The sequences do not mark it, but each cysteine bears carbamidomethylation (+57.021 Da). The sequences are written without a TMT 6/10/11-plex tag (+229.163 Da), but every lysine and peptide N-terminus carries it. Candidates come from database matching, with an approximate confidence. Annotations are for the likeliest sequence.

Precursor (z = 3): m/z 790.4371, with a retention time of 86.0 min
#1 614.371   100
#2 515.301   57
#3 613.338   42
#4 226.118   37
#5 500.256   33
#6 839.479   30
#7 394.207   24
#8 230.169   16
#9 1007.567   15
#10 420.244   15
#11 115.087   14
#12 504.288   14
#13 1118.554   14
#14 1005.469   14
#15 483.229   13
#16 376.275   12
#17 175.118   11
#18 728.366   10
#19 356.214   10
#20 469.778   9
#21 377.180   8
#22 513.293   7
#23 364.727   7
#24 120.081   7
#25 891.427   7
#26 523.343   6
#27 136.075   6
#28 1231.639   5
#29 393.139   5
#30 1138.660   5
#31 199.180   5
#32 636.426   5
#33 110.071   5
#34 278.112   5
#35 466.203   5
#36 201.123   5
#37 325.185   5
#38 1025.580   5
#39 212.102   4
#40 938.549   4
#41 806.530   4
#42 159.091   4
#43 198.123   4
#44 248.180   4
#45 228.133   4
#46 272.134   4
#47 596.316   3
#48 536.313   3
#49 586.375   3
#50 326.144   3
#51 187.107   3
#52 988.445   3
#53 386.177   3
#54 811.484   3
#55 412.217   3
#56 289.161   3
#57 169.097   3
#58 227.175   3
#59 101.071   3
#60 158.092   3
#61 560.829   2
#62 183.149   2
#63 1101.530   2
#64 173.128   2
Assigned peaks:
y1 +R 175.118
y2 +N 289.161
y4 +PN 500.256
y5 +L 613.338
y6 +D 728.366
y7 +Y 891.427
y8 +N 1005.469
y9 +I 1118.554
y10 +I 1231.639
b3 +GLD 515.301
b4 +V 614.371
b6 +PQ 839.479
b7 +V 938.549
b8 +S 1025.580
b9 +L 1138.660
y1-NH3 158.092
y2-NH3 272.134
y3-NH3 386.177
y4-NH3 483.229
y5-NH3 596.316
y8-NH3 988.445
y9-NH3 1101.530
b8-H2O 1007.567
a4 586.375
a6 811.484
internal VS-H2O 169.097
internal SL-CO 173.128
internal VS 187.107
internal PQ-CO 198.123
internal LI-CO 199.180
internal SL 201.123
internal PN 212.102
internal PQ 226.118
internal LI 227.175
internal QV 228.133
internal NY 278.112
internal VPQ 325.185
internal PNN 326.144
internal NYD 393.139
internal PQVS 412.217
imm Q 101.071
imm Y 136.075
intact tag 230.169
Suggested sequence: GLDVPQVSLIINYDLPNNR, confident, 99%
Modified residues: only the fixed ones
Chemical formula: C103[13C]4H174N27[15N]O32
Calculated mass: 2368.2953 Da
Cleavages seen: 14 of 18
Residues the ladder does not order: G1-D3, P5-Q6, P16-N17

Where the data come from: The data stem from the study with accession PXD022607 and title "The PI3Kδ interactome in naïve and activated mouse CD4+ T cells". The biological material was derived from Mus musculus. Recorded for this sample: material: CD4+ T cell blasts; extract: streptavidin affinity purification; mixed: p110δ-AviTag vs control pull-down, unstimulated vs TCR-stimulated. Protease: trypsin. For these measurements the instrument was Q Exactive Plus and fragmentation was done by HCD.